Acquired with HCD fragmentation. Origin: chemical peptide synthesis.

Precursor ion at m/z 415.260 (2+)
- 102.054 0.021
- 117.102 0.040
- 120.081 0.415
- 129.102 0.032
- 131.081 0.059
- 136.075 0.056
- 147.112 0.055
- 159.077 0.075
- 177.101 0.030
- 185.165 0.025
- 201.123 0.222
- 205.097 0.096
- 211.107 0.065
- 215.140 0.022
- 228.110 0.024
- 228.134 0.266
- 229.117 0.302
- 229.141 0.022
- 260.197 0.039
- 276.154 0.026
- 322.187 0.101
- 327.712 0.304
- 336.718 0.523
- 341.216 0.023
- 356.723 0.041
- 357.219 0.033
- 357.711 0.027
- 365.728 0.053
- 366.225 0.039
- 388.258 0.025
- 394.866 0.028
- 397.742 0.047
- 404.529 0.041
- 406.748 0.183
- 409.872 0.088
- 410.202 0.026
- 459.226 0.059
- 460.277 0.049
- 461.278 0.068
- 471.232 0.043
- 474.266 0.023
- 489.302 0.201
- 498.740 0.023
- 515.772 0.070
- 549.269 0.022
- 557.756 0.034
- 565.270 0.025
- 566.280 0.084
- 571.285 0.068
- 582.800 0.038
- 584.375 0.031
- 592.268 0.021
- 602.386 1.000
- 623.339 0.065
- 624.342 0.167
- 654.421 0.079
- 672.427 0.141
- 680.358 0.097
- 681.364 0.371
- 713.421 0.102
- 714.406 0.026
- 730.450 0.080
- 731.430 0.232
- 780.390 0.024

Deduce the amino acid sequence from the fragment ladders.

The precursor ion at m/z 415.260 carries charge 2+, so its neutral mass is 828.505 Da.

y ladder (C-terminus first), start = water + proton (19.018):
y1 147.112: +128.094 = K
y2 260.197: +113.085 = L/I
y3 388.258: +128.061 = Q
y4 489.302: +101.044 = T
y5 602.386: +113.084 = L/I
y6 730.450: +128.064 = Q
Delta (MH+ - last y): 99.06 = V

Here is the b series, read from the N-terminus and starting from a proton (1.007):
b2 228.134: +227.127 = possibly A + R, or L/I + N, or Q + V
b3 341.216: +113.082 = L/I

So the match is VQLTQLK, and its mass works out to 828.507 Da. These steps cannot tell L from I.

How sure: 99%
Interpreted peaks: y1-H2O 129.10, y1 147.11, b2-NH3 211.11, b2 228.13, y2 260.20, b3 341.22, y6-H2O²⁺ 356.72, y6²⁺ 365.73, y3 388.26, precursor-NH3²⁺ 406.75, y4 489.30, y5-H2O 584.38, y5 602.39, y6-NH3 713.42, y6 730.45